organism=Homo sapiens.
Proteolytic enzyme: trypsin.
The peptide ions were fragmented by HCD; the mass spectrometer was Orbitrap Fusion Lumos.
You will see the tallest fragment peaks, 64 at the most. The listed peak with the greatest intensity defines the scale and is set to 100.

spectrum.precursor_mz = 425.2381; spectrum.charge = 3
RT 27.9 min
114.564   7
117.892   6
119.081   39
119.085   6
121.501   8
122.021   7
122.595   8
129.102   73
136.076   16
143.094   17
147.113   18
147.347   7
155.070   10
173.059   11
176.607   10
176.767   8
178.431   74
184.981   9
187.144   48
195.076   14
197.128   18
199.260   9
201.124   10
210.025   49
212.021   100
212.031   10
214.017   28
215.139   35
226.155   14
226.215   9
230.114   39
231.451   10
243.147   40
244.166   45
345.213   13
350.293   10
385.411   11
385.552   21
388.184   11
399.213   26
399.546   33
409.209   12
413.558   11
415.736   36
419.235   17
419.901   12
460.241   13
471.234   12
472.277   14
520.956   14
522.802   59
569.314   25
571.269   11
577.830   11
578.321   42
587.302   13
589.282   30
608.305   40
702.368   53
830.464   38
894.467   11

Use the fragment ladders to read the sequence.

Taking the precursor at m/z 425.2381 with its charge of 3+, we get a neutral mass of 1272.692 Da.

Start at 19.018 (water plus a proton) and follow the y series from the C-terminus:
y1 147.113: +128.095 = K
y2 244.166: +97.053 = P
y3 345.213: +101.047 = T
y4 460.241: +115.028 = D
y5 589.282: +129.041 = E
y6 702.368: +113.086 = L/I
y7 830.464: +128.096 = K
MH+ exceeds the last y ion by 443.24, corresponding to an open gap

Partial sequence: [443.24 Da]KLEDTPK. L is written for L/I.

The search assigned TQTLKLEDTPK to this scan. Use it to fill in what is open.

TQTL accounts for the 443.24 gap (calc. 443.238).
Calculated mass 1272.693 Da; observed 1272.692 Da.

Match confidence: confident
Identified fragments: y(1)-H2O (129.10) | y(9) 2+ (522.80) | y(6) (702.37) | y(2) (244.17) | y(10)-NH3 2+ (578.32) | b(2) (230.11) | y(7) (830.46) | y(7) 2+ (415.74) | y(5) (589.28) | y(1) (147.11) | precursor-H2O 3+ (419.24) | y(8) 2+ (472.28) | y(2)-H2O (226.16) | y(3) (345.21) | y(4) (460.24) | y(10)-H2O 2+ (577.83) | y(5)-H2O (571.27)